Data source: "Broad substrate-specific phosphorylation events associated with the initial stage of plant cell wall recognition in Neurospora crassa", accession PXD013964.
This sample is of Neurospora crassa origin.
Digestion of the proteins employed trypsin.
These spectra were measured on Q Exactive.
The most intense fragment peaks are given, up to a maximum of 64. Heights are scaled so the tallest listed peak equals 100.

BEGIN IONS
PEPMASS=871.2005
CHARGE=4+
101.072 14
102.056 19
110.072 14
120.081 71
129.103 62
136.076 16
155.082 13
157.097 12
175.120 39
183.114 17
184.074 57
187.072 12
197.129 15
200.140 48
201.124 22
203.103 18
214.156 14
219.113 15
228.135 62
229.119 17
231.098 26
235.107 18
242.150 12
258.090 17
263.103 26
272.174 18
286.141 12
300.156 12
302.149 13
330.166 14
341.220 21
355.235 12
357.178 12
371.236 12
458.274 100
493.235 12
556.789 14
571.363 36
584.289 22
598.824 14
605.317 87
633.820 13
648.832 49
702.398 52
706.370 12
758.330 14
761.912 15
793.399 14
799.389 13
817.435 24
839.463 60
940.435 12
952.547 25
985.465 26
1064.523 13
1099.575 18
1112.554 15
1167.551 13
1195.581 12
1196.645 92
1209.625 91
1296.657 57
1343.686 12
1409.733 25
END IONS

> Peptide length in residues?
Its length is 31 residues.

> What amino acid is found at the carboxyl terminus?
R, that is, arginine.

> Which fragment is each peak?
y1 +R (175.120), y4 +PSV (458.274), y5 +L (571.363), y6 +M (702.398), y7 +H (839.463), y8 +L (952.547), y9 +C(cam) (1112.554), y9 2+ (556.789), y10 +P (1209.625), y10 2+ (605.317), y11 +S (1296.657), y11 2+ (648.832), y12 +L (1409.733), y13 2+ +L (761.912), y19 2+ (1099.575), b2 +NL (228.135), b7 (799.389), b9 +GE (985.465), b9 2+ (493.235), y14-NH3 2+ (817.435), b11-H2O (1167.551), b11-H2O 2+ (584.289), b12-H2O 2+ (633.820), b15-H2O 2+ (793.399), a2 (200.140), int(LS-H2O) (183.114), int(EG) (187.072), int(LS) (201.124), int(TE-CO) (203.103), int(QL-CO) (214.156), int(FA) (219.113), int(EV) (229.119), int(TE) (231.098), int(QL) (242.150), int(PC(cam)) (258.090), int(GEL) (300.156), int(ELS) (330.166), int(VQL) (341.220), int(QLL) (355.235), int(EVQ) (357.178), imm Q (101.072), imm E (102.056), imm H (110.072), imm F (120.081)

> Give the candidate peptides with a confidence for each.
NLKEGEQGELSVFATEVQLLSPC(cam)LHMLPSVR (very high)

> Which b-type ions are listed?
b2, b7 and b9.

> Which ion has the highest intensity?
The peak at m/z 458.274 is assigned to y4, which represents the last 4 residues (PSVR), charge 1+.